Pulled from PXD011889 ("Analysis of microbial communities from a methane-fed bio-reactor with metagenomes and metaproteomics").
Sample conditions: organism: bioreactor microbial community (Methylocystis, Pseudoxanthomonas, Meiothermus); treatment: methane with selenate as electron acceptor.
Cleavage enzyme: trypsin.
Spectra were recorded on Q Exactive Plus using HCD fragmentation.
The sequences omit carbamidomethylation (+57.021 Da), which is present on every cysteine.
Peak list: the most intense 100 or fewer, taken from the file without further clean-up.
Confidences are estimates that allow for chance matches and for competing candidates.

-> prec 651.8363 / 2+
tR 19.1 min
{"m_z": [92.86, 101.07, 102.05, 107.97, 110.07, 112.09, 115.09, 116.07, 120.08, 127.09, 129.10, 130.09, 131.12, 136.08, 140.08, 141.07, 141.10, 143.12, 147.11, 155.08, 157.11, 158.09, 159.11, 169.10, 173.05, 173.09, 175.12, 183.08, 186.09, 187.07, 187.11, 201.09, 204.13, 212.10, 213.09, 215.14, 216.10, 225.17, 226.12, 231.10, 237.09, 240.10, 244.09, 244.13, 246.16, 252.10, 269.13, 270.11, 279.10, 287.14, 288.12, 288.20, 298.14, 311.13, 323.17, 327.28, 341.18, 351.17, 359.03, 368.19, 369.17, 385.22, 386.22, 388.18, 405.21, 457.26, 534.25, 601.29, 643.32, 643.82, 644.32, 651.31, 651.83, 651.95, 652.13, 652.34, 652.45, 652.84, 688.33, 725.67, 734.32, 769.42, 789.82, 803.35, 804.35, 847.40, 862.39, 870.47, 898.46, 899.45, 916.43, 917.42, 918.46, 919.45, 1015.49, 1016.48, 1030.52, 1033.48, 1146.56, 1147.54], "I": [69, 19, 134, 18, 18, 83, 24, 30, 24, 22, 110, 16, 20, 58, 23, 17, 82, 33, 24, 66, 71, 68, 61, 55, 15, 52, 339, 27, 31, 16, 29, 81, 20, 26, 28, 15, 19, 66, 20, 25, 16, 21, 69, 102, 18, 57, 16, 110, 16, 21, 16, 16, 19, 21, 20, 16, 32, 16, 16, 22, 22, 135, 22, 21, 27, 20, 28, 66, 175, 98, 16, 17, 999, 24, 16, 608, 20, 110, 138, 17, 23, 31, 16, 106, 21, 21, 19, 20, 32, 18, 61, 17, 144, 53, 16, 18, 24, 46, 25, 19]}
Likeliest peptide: RLDAIAEETER
ID confidence: 99%
Runners-up: -
Modified residues: none; Theoretical neutral mass: 1301.6575 Da; Mass error: +0.4 ppm; Share of listed intensity explained: 57%; Bond coverage: 8 of 10; Order not fixed by the main ion series: A6-E7, T9-E10
Peak assignments: 102.05 [imm. E], 112.09 [imm. R-NH3], 157.11 [y1-H2O], 158.09 [y1-NH3], 175.12 [y1], 287.14 [y2-NH3], 368.19 [b3-NH3], 385.22 [b3], 386.22 [b3 iso1], 388.18 [y3-NH3], 405.21 [y3], 534.25 [y4], 643.32 [parent-NH3^2], 643.82 [parent-NH3^2 iso1], 651.83 [parent^2], 652.34 [parent^2 iso1], 652.84 [parent^2 iso2], 734.32 [y6], 769.42 [b7], 847.40 [y7], 870.47 [a8], 898.46 [b8], 899.45 [b8 iso1], 918.46 [y8], 1015.49 [y9-H2O], 1033.48 [y9], 1146.56 [y10]